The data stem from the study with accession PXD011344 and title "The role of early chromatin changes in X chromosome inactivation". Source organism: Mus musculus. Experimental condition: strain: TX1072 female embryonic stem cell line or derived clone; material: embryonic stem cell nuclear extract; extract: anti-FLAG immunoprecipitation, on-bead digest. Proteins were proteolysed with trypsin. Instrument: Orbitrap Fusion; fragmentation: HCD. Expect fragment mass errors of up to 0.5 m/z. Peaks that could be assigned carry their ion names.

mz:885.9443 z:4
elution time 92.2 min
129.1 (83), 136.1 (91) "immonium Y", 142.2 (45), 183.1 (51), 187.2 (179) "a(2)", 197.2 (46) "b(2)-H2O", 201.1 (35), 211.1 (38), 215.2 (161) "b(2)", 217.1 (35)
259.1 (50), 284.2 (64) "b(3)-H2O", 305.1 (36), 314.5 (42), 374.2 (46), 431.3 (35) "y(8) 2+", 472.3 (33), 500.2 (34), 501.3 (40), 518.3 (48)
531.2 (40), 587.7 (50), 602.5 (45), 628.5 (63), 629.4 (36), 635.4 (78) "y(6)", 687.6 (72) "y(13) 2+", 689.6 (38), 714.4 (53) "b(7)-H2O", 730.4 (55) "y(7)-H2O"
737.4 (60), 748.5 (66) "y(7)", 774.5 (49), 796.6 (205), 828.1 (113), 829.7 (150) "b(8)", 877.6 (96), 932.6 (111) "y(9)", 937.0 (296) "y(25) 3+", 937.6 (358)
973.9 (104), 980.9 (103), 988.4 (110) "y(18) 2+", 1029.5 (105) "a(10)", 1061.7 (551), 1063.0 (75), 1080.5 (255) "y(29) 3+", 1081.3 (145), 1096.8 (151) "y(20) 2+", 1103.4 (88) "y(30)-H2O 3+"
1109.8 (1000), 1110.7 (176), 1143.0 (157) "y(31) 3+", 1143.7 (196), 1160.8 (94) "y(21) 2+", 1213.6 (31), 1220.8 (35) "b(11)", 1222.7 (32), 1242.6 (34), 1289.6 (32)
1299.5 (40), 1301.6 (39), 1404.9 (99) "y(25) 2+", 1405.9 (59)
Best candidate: ITSGPFEPDLYKSEMEVQDAELKALLQSSASR at M+1
Confidence: unlikely, 35%
Runners-up: ITSGPFEPDLYKSEMEVQ[Deamidated]DAELKALLQSSASR (unlikely, 5%)